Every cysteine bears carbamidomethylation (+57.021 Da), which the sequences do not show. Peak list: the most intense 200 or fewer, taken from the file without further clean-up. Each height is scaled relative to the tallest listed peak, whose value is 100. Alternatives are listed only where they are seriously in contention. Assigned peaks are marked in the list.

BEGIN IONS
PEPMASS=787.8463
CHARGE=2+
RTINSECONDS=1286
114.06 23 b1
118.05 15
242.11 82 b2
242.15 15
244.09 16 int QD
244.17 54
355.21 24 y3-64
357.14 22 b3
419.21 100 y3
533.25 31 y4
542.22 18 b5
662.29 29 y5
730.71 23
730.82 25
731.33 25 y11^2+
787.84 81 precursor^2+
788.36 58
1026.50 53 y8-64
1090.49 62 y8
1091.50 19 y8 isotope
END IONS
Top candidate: (ac)-AQDQGEK(gg)ENPM(ox)R (very high, 99%)
PTMs: acetylation on the N-terminus, a diglycine remnant of ubiquitin on K7 and oxidation on M11 | Molecular formula: C61H99N21O26S | Calculated mass: 1573.6791 Da | Error: -0.7 ppm | Backbone bonds with an ion: 8 of 11 | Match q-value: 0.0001 | Source protein: Large ribosomal subunit protein uL5 (Rpl11, Q9CXW4) | Position in protein: 2-13 | Organism: Mus musculus

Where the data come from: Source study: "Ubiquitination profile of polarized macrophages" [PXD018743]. Derived from Mus musculus. The sample: material: macrophages; treatment: vehicle (PBS); extract: K-ε-GG ubiquitin remnant peptide enrichment. Proteins were digested with trypsin. Acquired on Q Exactive with HCD.